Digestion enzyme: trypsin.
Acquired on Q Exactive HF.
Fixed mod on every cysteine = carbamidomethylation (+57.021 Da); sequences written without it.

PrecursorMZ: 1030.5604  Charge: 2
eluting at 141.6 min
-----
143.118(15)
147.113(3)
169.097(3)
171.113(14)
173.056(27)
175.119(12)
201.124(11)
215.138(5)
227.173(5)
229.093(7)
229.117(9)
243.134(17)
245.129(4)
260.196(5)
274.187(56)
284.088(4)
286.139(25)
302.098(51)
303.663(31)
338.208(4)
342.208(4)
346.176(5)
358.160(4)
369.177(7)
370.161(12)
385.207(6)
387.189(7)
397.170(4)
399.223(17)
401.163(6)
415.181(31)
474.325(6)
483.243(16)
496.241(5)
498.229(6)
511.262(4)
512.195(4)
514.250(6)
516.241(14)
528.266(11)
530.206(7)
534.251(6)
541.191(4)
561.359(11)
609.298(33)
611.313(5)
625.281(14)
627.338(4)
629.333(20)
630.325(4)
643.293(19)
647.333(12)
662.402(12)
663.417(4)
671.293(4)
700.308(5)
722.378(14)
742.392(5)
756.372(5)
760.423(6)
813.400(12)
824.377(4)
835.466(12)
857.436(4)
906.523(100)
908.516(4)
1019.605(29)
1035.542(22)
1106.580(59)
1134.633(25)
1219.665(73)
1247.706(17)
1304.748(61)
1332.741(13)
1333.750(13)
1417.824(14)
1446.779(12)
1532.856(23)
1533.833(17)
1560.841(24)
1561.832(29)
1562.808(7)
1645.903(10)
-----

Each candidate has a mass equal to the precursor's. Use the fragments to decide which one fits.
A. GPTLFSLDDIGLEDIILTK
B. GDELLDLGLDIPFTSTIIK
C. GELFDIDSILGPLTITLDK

GDELLDLGLDIPFTSTIIK, option B.

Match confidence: 0.99
Fragment ions: 147.113 y1 | 173.056 b2 | 260.196 y2 | 284.088 b3-H2O | 286.139 internal-DLG | 302.098 b3 | 346.176 internal-PFT | 358.160 internal-DEL | 387.189 a4 | 397.170 b4-H2O | 399.223 internal-LDLG | 415.181 b4 | 474.325 y4 | 528.266 b5 | 534.251 internal-PFTST | 561.359 y5 | 625.281 b6-H2O | 643.293 b6 | 647.333 internal-PFTSTI | 662.402 y6 | 756.372 b7 | 813.400 b8 | 906.523 y8 | 1019.605 y9 | 1134.633 y10 | 1247.706 y11 | 1304.748 y12 | 1417.824 y13 | 1532.856 y14